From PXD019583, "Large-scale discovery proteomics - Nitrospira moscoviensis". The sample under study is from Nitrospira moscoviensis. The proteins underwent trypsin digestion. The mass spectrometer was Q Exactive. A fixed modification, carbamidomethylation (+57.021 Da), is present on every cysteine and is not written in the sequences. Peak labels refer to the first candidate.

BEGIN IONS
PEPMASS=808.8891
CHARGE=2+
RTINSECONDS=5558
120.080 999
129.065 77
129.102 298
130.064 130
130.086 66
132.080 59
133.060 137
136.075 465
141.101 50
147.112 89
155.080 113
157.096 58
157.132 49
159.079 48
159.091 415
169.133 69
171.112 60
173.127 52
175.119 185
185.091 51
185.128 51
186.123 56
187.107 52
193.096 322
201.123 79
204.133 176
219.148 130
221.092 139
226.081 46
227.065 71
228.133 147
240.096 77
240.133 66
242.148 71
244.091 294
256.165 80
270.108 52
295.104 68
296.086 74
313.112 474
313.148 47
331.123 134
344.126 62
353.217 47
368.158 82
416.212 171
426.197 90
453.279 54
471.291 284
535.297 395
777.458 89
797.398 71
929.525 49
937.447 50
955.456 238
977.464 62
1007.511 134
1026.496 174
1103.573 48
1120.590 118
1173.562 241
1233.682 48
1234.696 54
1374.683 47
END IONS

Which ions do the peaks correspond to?
120.080: imm(F)
175.119: y1+
226.081: b2-H2O+
227.065: b2-NH3+
244.091: b2+
313.112: b3-H2O+
331.123: b3+
426.197: b4-H2O+
535.297: y5+
797.398: y7+
937.447: y9-H2O+
955.456: y9+
1026.496: y10+
1173.562: y11+

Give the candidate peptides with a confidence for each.
DQSIFAGTFDGGVFR (prob. 99%)